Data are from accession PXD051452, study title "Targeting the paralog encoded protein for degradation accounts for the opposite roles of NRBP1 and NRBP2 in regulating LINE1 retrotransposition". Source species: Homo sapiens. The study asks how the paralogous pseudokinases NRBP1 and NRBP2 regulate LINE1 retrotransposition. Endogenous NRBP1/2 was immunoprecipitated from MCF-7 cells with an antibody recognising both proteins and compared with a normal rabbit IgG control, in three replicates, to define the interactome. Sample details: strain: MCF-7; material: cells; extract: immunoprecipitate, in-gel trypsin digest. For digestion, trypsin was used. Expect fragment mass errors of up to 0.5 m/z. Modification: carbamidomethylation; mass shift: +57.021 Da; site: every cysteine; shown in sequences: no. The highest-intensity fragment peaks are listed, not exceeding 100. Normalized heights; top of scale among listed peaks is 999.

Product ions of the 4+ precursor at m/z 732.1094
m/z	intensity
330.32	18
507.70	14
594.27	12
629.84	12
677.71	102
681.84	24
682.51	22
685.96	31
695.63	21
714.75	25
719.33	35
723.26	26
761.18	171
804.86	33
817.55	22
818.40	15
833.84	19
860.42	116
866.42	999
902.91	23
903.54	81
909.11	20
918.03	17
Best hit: SNQPSPAVHSSTVIPTGAYGQVAHSM(+15.99)ASK
Certainty: 0.30
Lower-ranked matches: SNQPSPAVHSSTVIPTGAYGQVAH(+15.99)SMASK (0.05); something unlisted (0.65)
The peaks do not settle the modification site.
Observed mass: 2924.408 Da
Assignments (first sequence):
- 866.42: b18²⁺
- 761.18: y15²⁺
- 860.42: y26-H2O³⁺ or y26-NH3³⁺
- 804.86: y24³⁺
- 817.55: y16²⁺